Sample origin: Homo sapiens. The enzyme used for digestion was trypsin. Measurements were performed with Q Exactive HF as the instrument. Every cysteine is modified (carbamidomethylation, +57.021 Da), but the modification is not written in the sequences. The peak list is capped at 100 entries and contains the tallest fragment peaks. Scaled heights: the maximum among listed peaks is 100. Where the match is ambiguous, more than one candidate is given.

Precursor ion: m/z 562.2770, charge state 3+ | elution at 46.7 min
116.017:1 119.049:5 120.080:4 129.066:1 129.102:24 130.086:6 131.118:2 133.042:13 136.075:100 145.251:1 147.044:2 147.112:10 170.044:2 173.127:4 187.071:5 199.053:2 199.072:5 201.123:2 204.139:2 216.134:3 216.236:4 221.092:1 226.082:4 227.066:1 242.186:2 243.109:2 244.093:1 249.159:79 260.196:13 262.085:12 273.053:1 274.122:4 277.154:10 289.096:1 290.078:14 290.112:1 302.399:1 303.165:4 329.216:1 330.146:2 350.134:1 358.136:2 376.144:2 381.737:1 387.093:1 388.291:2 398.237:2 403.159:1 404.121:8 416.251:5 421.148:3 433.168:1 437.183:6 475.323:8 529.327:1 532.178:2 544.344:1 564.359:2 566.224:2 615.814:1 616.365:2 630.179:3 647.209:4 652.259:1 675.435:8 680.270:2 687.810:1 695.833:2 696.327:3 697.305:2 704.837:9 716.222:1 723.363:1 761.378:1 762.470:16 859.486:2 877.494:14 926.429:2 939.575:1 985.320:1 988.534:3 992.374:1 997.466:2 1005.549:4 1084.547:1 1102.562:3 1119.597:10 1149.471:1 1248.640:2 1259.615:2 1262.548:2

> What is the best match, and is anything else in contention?
YICENQDSISSKLK
Confidence in the match: near certain, 99%
Competing matches: none found

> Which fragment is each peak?
y1-H2O (129.10); y1-NH3 (130.09); immonium C(cam) (133.04); immonium Y (136.08); y1 (147.11); int SI-CO (173.13); int SI (201.12); int SK (216.13); int EN-H2O (226.08); y2-H2O (242.19); int NQ (243.11); int EN (244.09); a2 (249.16); y2 (260.20); int CE-CO (262.09); int IC (274.12); b2 (277.15); int CE (290.08); int SSK (303.17); y6-H2O 2+ (329.22); int NQD (358.14); y7 2+ (381.74); y3 (388.29); int CEN (404.12); int ISSK (416.25); b3 (437.18); y4 (475.32); int CENQ (532.18); y5-H2O (544.34); b4 (566.22); y11-H2O 2+ (615.81); y6 (675.44); b5 (680.27); y12-H2O 2+ (695.83); y12-NH3 2+ (696.33); y12 2+ (704.84); y13 2+ (761.38); y7 (762.47); y8-H2O (859.49); y8 (877.49); y9-NH3 (988.53); b8-H2O (992.37); y9 (1005.55); y10-NH3 (1102.56); y10 (1119.60); y11 (1248.64)

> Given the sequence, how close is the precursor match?
Referenced to the computed m/z of 562.2785, the error is -2.7 ppm.

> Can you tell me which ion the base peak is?
The m/z 136.075 peak is immonium Y, meaning the immonium ion of tyrosine.

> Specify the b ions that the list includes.
b2, b3, b4 and b5.